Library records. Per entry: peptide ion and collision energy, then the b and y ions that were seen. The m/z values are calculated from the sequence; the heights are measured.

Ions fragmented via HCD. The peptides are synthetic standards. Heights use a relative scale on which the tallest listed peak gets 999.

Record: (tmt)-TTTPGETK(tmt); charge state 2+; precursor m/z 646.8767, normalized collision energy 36
331.218, int 300 [b(1)]
376.276, int 150 [y(1)]
432.266, int 240 [b(2)]
477.323, int 240 [y(2)]
533.313, int 529 [b(3)]
663.387, int 60 [y(4)]
760.440, int 999 [y(5)]
816.430, int 150 [b(6)]
861.488, int 220 [y(6)]
917.478, int 40 [b(7)]
962.536, int 190 [y(7)]

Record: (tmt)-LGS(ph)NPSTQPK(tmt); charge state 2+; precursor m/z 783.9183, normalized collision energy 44
343.254, int 320 [b(1)]
376.276, int 250 [y(1)]
400.276, int 230 [b(2)]
473.328, int 999 [y(2)]
702.435, int 40 [y(4)]
789.467, int 20 [y(5)]
886.520, int 100 [y(6)]

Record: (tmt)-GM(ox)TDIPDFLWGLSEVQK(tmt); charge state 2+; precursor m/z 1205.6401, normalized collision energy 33
287.192, int 77 [b(1)]
376.276, int 538 [y(1)]
434.227, int 77 [b(2)]
504.334, int 500 [y(2)]
535.275, int 38 [b(3)]
603.403, int 346 [y(3)]
650.302, int 999 [b(4)]
732.445, int 154 [y(4)]
763.386, int 730 [b(5)]
819.477, int 346 [y(5)]
932.561, int 115 [y(6)]
975.465, int 269 [b(7)]
989.583, int 538 [y(7)]
1122.534, int 77 [b(8)]
1175.662, int 346 [y(8)]
1235.618, int 115 [b(9)]
1288.746, int 115 [y(9)]
1435.815, int 269 [y(10)]
1647.894, int 346 [y(12)]
1760.978, int 115 [y(13)]

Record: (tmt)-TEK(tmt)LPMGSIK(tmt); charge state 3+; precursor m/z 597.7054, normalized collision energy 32
331.218, int 60 [b(1)]
376.276, int 410 [y(1)]
409.263, int 330 [b(3)++]
431.257, int 150 [y(6)++]
460.260, int 100 [b(2)]
465.805, int 999 [b(4)++]
489.360, int 90 [y(2)]
514.331, int 120 [b(5)++]
576.392, int 110 [y(3)]
579.852, int 400 [b(6)++]
608.362, int 140 [b(7)++]
633.413, int 370 [y(4)]
651.878, int 180 [b(8)++]
666.428, int 140 [y(8)++]
708.420, int 300 [b(9)++]
730.949, int 150 [y(9)++]
764.454, int 130 [y(5)]
861.507, int 789 [y(6)]
930.602, int 110 [b(4)]
974.591, int 90 [y(7)]

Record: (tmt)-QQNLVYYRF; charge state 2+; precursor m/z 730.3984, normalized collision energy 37
166.086, int 80 [y(1)]
322.187, int 110 [y(2)]
358.229, int 330 [b(1)]
485.251, int 50 [y(3)]
486.287, int 220 [b(2)]
600.330, int 829 [b(3)]
647.859, int 240 [b(8)++]
713.414, int 999 [b(4)]
747.382, int 120 [y(5)]
812.483, int 949 [b(5)]
860.466, int 90 [y(6)]
974.509, int 240 [y(7)]
975.546, int 460 [b(6)]
1102.568, int 430 [y(8)]
1138.609, int 150 [b(7)]

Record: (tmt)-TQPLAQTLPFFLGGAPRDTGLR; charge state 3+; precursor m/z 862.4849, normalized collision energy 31
175.119, int 330 [y(1)]
331.218, int 200 [b(1)]
446.272, int 729 [y(4)]
459.276, int 490 [b(2)]
630.346, int 30 [y(12)++]
669.413, int 130 [b(4)]
740.450, int 160 [b(5)]
752.407, int 280 [y(14)++]
808.949, int 80 [y(15)++]
859.473, int 90 [y(16)++]
868.509, int 110 [b(6)]
923.502, int 120 [y(17)++]
959.021, int 140 [y(18)++]
969.557, int 140 [b(7)]
999.533, int 80 [y(10)]
1015.563, int 100 [y(19)++]
1064.089, int 999 [y(20)++]
1070.591, int 989 [b(18)++]
1082.641, int 330 [b(8)]
1112.617, int 40 [y(11)]
1128.118, int 210 [y(21)++]
1206.168, int 360 [b(21)++]
1503.807, int 40 [y(14)]

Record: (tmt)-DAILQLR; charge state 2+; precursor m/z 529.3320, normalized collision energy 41
175.119, int 306 [y(1)]
288.203, int 40 [y(2)]
345.197, int 144 [b(1)]
416.234, int 260 [b(2)]
529.318, int 999 [b(3)]
642.402, int 288 [b(4)]
713.467, int 297 [y(6)]
770.461, int 135 [b(5)]

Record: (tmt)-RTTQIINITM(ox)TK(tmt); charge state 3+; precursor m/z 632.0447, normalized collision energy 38
294.687, int 20 [b(3)++]
312.683, int 10 [y(3)++]
358.716, int 180 [b(4)++]
363.207, int 30 [y(4)++]
376.276, int 260 [y(1)]
415.258, int 310 [b(5)++]
471.800, int 360 [b(6)++]
477.323, int 340 [y(2)]
528.822, int 999 [b(7)++]
585.364, int 180 [b(8)++]
624.359, int 130 [y(3)]
635.888, int 100 [b(9)++]
709.405, int 10 [b(10)++]
716.425, int 80 [b(4)]
725.406, int 170 [y(4)]
829.509, int 130 [b(5)]
838.491, int 100 [y(5)]
942.593, int 60 [b(6)]
952.534, int 40 [y(6)]
1056.636, int 190 [b(7)]
1169.720, int 20 [b(8)]

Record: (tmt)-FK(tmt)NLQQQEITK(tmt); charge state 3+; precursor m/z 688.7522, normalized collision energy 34
239.165, int 10 [y(2)++]
367.752, int 100 [b(2)++]
376.276, int 539 [y(1)]
377.239, int 110 [b(1)]
424.773, int 450 [b(3)++]
477.323, int 999 [y(2)]
481.315, int 519 [b(4)++]
545.345, int 969 [b(5)++]
590.407, int 549 [y(3)]
609.374, int 679 [b(6)++]
673.403, int 519 [b(7)++]
719.450, int 430 [y(4)]
734.497, int 40 [b(2)]
737.925, int 579 [b(8)++]
794.467, int 130 [b(9)++]
844.509, int 50 [y(10)++]
847.509, int 220 [y(5)]
848.539, int 160 [b(3)]
961.624, int 70 [b(4)]
975.567, int 140 [y(6)]
1089.682, int 90 [b(5)]
1103.626, int 60 [y(7)]
1216.710, int 20 [y(8)]
1217.741, int 50 [b(6)]
1330.753, int 20 [y(9)]
1474.842, int 10 [b(8)]

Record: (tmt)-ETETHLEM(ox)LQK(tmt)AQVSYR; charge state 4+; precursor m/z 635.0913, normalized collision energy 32
414.208, int 999 [b(5)++]
470.750, int 285 [b(6)++]
535.272, int 571 [b(7)++]
589.303, int 428 [b(3)]
604.851, int 285 [y(8)++]
608.789, int 285 [b(8)++]
616.672, int 143 [y(13)+++]
629.341, int 285 [b(12)+++]
650.354, int 428 [y(14)+++]
661.393, int 285 [y(9)++]
690.351, int 571 [b(4)]
734.911, int 285 [y(10)++]
799.432, int 571 [y(11)++]
827.410, int 143 [b(5)]
855.974, int 428 [y(12)++]